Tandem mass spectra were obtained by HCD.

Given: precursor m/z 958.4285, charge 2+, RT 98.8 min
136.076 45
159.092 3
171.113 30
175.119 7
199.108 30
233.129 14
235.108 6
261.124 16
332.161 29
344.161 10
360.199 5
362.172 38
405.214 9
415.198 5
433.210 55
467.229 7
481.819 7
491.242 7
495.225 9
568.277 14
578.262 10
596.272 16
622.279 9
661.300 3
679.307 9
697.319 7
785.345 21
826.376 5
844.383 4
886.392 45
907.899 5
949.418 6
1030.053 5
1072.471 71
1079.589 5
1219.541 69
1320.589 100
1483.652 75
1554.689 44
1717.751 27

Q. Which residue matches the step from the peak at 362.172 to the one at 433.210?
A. Taking the difference yields 71.038, in agreement with alanine (A), residue mass 71.037.

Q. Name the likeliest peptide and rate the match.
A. TPYAYTFWTYMMNAR
Confidence: 99%
Other contenders: none in contention

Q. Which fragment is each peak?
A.
136.076	imm Y
159.092	imm W
171.113	a2
175.119	y1
199.108	b2
233.129	PY-CO internal
235.108	YA internal
261.124	PY internal
332.161	PYA internal
344.161	b3-H2O
360.199	y3
362.172	b3
405.214	a4
415.198	b4-H2O
433.210	b4
491.242	y4
495.225	PYAY internal
568.277	a5
578.262	b5-H2O
596.272	b5
622.279	y5
679.307	b6-H2O
697.319	b6
785.345	y6
826.376	b7-H2O
844.383	b7
886.392	y7
907.899	y14^2
949.418	parent-H2O^2
1072.471	y8
1219.541	y9
1320.589	y10
1483.652	y11
1554.689	y12
1717.751	y13

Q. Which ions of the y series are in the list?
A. y1, y3, y4, y5, y6, y7, y8, y9, y10, y11, y12, y13 and y14.

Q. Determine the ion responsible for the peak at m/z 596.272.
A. m/z 596.272: b5, the first 5 residues (TPYAY), charge 1+.